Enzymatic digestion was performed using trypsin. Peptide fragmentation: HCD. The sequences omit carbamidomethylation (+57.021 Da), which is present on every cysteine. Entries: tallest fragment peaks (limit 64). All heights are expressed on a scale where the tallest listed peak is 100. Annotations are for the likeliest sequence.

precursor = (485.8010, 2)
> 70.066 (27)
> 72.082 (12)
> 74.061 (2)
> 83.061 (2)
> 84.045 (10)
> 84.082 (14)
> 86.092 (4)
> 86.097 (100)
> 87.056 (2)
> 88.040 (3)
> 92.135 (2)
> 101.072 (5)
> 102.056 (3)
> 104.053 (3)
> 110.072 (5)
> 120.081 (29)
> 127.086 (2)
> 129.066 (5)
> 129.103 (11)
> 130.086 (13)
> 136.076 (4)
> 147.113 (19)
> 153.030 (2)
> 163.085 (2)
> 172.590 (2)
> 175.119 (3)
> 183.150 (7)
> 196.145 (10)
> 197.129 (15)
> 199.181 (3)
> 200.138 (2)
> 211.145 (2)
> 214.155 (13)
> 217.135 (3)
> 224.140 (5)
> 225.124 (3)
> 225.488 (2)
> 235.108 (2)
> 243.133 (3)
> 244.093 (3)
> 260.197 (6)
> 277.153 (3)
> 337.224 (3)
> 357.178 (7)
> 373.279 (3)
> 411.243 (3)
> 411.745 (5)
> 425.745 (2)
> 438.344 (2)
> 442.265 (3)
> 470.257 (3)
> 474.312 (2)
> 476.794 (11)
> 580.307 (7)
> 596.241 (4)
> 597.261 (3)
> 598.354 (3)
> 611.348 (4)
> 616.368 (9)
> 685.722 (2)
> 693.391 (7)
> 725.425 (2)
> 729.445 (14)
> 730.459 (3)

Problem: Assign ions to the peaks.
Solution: 147.113 (y1 +K); 260.197 (y2 +L); 373.279 (y3 +L); 616.368 (y5 +EN); 729.445 (y6 +I); 129.103 (y1-H2O); 130.086 (y1-NH3); 598.354 (y5-H2O); 224.140 (b2-H2O); 225.124 (b2-NH3); 337.224 (b3-H2O); 580.307 (b5-H2O); 693.391 (b6-H2O); 101.072 (a1); 214.155 (a2); 476.794 (precursor-H2O++); 243.133 (int(IE)); 244.093 (int(EN)); 357.178 (int(IEN)); 84.045 (imm E-H2O); 84.082 (imm K-NH3); 86.097 (imm L/I); 87.056 (imm N); 102.056 (imm E)

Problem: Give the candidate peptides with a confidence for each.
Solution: QIIENLLK - 0.98

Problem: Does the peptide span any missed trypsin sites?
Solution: No site was missed.